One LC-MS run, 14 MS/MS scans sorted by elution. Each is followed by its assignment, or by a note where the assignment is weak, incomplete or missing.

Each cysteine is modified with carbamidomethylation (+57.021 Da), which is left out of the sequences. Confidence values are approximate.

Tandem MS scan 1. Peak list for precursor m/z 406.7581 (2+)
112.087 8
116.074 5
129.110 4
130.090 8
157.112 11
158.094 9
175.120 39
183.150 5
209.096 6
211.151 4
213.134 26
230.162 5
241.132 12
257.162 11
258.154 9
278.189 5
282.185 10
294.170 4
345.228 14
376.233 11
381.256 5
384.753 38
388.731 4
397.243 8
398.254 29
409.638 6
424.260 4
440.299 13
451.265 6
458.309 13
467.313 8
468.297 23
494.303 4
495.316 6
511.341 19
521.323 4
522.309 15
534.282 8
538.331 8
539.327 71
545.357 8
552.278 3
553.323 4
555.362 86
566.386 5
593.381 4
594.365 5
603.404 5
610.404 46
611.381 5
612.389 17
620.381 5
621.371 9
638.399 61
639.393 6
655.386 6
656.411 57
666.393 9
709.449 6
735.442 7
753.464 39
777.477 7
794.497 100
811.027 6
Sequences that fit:
1. RTPIAVR, fairly confident
Formula: C35H65N13O9; Backbone bonds with an ion: 6 of 6; Order not shown by the fragments: none
Assigned peaks:
| m/z | ion |
|---|---|
| 175.120 | y1 |
| 345.228 | y3 |
| 458.309 | y4 |
| 555.362 | y5 |
| 278.189 | y5 2+ |
| 656.411 | y6 |
| 258.154 | b2 |
| 468.297 | b4 |
| 539.327 | b5 |
| 638.399 | b6 |
| 158.094 | y1-NH3 |
| 257.162 | y2-NH3 |
| 440.299 | y4-H2O |
| 538.331 | y5-NH3 |
| 639.393 | y6-NH3 |
| 241.132 | b2-NH3 |
| 451.265 | b4-NH3 |
| 521.323 | b5-H2O |
| 522.309 | b5-NH3 |
| 620.381 | b6-H2O |
| 621.371 | b6-NH3 |
| 230.162 | a2 |
| 610.404 | a6 |
| 112.087 | R-NH3 immonium |

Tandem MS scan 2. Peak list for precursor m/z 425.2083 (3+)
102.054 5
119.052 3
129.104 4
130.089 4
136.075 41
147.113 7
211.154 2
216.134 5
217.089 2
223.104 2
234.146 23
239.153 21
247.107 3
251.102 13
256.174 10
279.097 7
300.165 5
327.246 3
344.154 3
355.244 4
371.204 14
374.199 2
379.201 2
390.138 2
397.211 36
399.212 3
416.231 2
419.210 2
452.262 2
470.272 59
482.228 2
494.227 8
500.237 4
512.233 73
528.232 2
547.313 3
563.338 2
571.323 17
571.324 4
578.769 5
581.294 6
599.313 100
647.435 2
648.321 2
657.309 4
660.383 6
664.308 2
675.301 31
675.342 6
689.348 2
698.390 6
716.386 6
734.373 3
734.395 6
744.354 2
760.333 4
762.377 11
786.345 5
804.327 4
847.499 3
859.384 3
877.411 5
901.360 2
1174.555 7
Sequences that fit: no reliable match

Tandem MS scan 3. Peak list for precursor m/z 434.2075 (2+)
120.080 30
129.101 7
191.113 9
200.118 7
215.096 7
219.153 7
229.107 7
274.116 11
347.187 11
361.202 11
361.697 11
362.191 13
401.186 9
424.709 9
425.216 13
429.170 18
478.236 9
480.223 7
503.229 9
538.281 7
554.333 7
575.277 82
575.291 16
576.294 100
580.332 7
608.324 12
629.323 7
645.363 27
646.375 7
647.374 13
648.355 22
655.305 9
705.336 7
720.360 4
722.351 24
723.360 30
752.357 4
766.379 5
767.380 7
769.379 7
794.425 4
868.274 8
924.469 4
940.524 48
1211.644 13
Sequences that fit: no reliable match

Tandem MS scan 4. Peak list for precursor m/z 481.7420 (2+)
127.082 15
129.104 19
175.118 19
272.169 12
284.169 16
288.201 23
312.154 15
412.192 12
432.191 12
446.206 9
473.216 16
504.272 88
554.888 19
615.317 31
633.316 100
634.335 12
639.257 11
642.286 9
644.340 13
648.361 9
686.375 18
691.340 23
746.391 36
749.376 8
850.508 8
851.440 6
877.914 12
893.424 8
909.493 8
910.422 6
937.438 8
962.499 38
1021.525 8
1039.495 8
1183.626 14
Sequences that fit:
1. ESIESEIR, fairly confident
Formula: C39H67N11O17; Backbone bonds with an ion: 5 of 7; Protein's organism: Mus musculus; Order not shown by the fragments: E1-S2, S5-E6
Assigned peaks:
| m/z | ion |
|---|---|
| 175.118 | y1 |
| 288.201 | y2 |
| 504.272 | y4 |
| 633.316 | y5 |
| 746.391 | y6 |
| 615.317 | y5-H2O |
| 312.154 | b3-H2O |

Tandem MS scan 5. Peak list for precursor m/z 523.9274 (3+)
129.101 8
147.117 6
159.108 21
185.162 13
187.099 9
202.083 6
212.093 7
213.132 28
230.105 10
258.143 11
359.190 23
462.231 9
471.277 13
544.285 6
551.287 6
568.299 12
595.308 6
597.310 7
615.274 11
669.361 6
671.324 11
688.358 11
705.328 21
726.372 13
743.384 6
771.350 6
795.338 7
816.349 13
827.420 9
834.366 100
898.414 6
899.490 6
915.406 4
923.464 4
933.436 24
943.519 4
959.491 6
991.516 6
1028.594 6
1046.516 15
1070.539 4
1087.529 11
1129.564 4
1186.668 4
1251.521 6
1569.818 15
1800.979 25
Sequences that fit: none found

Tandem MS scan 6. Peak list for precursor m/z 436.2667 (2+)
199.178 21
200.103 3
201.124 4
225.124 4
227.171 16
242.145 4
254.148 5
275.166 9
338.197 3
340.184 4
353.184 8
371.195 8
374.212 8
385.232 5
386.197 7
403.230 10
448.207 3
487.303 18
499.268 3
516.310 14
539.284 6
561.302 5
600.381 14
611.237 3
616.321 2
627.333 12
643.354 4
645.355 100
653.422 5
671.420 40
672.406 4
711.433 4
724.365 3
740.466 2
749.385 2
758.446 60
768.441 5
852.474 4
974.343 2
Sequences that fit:
1. LLELQAGK, fairly confident
Formula: C39H70N10O12; Backbone bonds with an ion: 5 of 7; Protein's organism: Mus musculus; Order not shown by the fragments: A6-K8
Assigned peaks:
| m/z | ion |
|---|---|
| 275.166 | y3 |
| 403.230 | y4 |
| 516.310 | y5 |
| 645.355 | y6 |
| 758.446 | y7 |
| 227.171 | b2 |
| 386.197 | y4-NH3 |
| 627.333 | y6-H2O |
| 199.178 | a2 |
| 200.103 | internal QA |

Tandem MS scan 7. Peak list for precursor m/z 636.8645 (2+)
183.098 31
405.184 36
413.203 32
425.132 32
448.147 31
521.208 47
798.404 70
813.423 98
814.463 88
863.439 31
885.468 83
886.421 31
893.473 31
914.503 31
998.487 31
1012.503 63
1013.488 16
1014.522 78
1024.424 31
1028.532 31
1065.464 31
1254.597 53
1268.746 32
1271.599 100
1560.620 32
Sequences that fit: unassigned

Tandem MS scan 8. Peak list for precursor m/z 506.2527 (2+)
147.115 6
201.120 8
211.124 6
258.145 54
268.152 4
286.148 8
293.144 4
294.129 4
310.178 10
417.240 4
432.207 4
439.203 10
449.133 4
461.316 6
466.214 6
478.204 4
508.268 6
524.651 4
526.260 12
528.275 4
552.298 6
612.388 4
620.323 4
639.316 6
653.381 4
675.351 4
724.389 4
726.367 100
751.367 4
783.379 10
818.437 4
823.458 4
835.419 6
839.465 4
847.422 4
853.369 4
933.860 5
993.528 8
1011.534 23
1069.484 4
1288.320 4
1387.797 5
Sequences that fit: unassigned

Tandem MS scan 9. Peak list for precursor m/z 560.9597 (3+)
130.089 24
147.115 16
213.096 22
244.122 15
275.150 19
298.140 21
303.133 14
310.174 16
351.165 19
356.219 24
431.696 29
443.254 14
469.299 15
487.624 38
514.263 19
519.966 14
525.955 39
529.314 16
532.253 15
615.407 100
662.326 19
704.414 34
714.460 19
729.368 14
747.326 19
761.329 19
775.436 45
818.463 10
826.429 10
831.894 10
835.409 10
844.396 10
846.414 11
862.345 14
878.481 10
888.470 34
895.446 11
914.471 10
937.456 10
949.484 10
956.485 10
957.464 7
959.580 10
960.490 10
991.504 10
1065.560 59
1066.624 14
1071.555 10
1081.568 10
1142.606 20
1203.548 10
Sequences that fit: not identified

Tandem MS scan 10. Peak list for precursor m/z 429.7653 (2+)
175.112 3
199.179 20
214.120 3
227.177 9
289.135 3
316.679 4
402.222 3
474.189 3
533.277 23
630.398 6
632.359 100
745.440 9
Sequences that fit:
1. LIVNLMR, leaning
Assigned peaks:
| m/z | ion |
|---|---|
| 533.277 | y4 |
| 632.359 | y5 |
| 316.679 | y5 2+ |
| 745.440 | y6 |
| 227.177 | b2 |
| 289.135 | y2-NH3 |
| 402.222 | y3-NH3 |
| 199.179 | a2 |
| 214.120 | internal VN |

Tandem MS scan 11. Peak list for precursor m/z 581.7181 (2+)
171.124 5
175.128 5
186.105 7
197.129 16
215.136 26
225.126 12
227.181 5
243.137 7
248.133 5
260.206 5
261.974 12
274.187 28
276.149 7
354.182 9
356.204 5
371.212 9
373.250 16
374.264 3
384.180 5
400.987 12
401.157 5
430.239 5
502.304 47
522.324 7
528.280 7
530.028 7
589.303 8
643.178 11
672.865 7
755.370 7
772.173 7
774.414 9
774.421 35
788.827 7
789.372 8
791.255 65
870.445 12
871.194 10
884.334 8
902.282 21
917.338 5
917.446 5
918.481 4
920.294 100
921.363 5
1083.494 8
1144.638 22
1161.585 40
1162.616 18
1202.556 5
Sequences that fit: unassigned

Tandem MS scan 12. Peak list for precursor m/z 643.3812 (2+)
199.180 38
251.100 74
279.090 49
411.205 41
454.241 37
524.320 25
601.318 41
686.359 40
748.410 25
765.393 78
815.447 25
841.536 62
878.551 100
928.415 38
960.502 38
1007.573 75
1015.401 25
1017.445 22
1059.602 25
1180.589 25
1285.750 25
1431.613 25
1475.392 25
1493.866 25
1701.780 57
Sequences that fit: unknown

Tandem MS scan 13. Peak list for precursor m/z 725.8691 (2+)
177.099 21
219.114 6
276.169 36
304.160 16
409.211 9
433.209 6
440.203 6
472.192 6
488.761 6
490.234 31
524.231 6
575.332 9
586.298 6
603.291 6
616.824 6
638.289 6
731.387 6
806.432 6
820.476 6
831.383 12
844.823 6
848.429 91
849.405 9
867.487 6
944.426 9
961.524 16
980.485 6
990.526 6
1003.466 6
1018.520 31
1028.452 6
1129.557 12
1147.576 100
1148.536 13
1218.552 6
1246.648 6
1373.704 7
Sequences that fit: unknown

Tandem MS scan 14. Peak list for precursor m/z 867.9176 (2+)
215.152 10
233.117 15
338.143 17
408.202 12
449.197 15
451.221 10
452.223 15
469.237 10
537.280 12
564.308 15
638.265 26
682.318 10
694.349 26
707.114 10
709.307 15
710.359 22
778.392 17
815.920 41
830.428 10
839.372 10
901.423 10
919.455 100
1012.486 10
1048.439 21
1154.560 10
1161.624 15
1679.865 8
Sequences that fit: not identified

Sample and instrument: Sample organism: Mus musculus. Proteins were digested with trypsin. Source instrument: TripleTOF 5600.